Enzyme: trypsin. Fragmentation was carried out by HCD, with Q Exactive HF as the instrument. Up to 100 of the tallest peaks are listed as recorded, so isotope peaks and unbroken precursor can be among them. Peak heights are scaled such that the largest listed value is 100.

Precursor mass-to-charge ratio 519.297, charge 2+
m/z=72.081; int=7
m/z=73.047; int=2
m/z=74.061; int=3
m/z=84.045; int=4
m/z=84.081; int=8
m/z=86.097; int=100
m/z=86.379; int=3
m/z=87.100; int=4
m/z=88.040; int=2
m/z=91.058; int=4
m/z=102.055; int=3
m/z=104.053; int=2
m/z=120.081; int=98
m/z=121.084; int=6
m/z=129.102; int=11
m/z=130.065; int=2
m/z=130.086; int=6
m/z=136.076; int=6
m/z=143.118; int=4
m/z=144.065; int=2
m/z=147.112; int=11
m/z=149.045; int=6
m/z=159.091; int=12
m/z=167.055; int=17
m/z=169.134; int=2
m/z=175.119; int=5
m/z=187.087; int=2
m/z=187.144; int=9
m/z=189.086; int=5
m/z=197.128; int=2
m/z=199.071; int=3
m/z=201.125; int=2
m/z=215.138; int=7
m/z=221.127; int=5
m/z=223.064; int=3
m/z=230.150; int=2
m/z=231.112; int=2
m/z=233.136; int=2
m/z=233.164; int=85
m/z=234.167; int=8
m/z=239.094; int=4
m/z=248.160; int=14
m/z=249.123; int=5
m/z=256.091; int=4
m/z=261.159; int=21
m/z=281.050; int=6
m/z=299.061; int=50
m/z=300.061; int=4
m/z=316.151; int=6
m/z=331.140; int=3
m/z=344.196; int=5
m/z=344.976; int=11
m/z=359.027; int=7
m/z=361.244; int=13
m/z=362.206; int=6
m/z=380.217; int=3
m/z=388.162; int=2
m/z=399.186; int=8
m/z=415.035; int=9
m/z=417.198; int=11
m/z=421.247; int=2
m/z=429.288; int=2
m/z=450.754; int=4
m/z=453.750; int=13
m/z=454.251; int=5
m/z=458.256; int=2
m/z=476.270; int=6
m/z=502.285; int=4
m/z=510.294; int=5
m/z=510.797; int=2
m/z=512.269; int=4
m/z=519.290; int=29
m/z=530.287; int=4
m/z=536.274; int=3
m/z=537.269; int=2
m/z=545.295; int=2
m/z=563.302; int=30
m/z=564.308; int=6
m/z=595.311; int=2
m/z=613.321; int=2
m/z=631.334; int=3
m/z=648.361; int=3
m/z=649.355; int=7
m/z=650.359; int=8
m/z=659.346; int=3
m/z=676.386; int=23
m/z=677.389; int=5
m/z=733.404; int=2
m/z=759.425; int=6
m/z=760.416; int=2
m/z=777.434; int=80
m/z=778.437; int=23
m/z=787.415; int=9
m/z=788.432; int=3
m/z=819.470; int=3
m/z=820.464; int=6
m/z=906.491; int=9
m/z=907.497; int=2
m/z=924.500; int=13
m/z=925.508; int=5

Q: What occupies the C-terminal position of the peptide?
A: Lysine, K.

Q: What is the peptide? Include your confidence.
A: LFTLSDLTK
Posterior probability: 99%

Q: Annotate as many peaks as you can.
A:
86.097: L/I immonium
120.081: F immonium
233.164: a2
777.434: y7
563.302: y5
778.437: y7 isotope
676.386: y6
261.159: b2
248.160: y2
924.500: y8
361.244: y3
453.750: y8-H2O++
147.112: y1
129.102: y1-H2O
417.198: int(TLSD)
187.144: int(TL-CO)
906.491: y8-H2O
84.081: K-NH3 immonium
234.167: a2 isotope
215.138: int(TL)
564.308: y5 isotope
316.151: int(LSD)
476.270: y4
759.425: y7-H2O
362.206: b3
130.086: y1-NH3
121.084: F immonium isotope
249.123: int(FT)
344.196: b3-H2O
510.294: parent-H2O++
221.127: int(FT-CO)
925.508: y8 isotope
454.251: y8-H2O++ isotope
677.389: y6 isotope
87.100: L/I immonium isotope
380.217: y7-H2O++
74.061: T immonium
510.797: parent-H2O++ isotope
545.295: y5-H2O
230.150: y2-H2O
197.128: int(TL-H2O)
231.112: int(FT-H2O)
907.497: y8-H2O isotope
458.256: y4-H2O
201.125: int(LS)
88.040: D immonium

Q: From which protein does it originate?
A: Dipeptidyl peptidase IV (PBR_2849, D8DT96), residues 67 to 75.

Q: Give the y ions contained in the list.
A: y1, y2, y3, y4, y5, y6, y7 and y8.